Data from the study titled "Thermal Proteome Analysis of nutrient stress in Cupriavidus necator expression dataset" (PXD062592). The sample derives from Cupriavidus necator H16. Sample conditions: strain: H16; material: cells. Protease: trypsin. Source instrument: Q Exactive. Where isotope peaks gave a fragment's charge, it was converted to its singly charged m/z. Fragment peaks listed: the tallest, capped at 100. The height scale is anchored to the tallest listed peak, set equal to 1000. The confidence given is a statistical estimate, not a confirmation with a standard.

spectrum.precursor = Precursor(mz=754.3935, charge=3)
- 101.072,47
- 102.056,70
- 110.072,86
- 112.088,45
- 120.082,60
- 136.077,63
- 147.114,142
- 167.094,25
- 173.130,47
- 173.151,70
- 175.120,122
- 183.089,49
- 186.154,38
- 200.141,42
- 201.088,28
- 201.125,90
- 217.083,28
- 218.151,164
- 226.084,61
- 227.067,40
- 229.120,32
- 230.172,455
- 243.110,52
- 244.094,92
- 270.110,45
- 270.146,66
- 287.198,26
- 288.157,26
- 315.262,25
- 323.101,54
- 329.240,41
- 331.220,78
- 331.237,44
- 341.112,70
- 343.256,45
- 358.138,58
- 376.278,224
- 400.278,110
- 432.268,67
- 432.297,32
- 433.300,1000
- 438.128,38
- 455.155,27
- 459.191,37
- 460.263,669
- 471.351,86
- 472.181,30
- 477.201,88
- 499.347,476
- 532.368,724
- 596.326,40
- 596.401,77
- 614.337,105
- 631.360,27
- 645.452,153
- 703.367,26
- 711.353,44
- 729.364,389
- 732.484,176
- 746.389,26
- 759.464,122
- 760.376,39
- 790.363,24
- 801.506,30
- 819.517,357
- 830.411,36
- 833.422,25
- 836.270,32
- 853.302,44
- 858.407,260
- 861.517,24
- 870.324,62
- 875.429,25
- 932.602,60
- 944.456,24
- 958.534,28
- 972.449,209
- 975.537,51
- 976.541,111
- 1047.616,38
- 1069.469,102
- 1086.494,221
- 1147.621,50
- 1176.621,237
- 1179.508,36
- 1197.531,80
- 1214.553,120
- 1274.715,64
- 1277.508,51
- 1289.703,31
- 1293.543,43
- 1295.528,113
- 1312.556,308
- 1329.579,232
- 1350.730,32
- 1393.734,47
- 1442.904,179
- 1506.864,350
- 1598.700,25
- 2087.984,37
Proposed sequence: [+229.1629]-TEPGDENNQDISSLVGK[+229.1629] 99%
PTMs: a TMT 6/10/11-plex tag on the N-terminus and a TMT 6/10/11-plex tag on K17 | Chemical formula: C89[13C]8H159N23[15N]2O36 | Calculated mass: 2260.1589 Da | Precursor mass error: -0.1 ppm | Matched intensity: 62% | Bonds covered: 15 of 16 | Source protein: Serine protein kinase (prkA, Q0K3C7) | Protein's organism: Cupriavidus necator | Neutral mass: 2260.159 Da | Order not fixed by the main ion series: P3-G4
Fragment ions: Q immonium = 101.07, E immonium = 102.06, internal IS-CO = 173.13, internal IS = 201.13, internal EN-H2O = 226.08, internal DI = 229.12, whole tag = 230.17, internal NQ = 243.11, internal EN = 244.09, internal PGD = 270.11, internal ISS-H2O = 270.15, internal ISS = 288.16, b1 = 331.22, internal ENN = 358.14, y1 = 376.28, a2 = 432.27, y2 = 433.30, b2 = 460.26, internal NNQD = 472.18, y3 = 532.37, b4-H2O = 596.33, b4 = 614.34, y4 = 645.45, b5-H2O = 711.35, b5 = 729.36, y5 = 732.48, y6-H2O = 801.51, y6 = 819.52, a6 = 830.41, b6 = 858.41, y7 = 932.60, a7 = 944.46, b7 = 972.45, b8-NH3 = 1069.47, b8 = 1086.49, b9-NH3 = 1197.53, b9 = 1214.55, b10-NH3 = 1312.56, b10 = 1329.58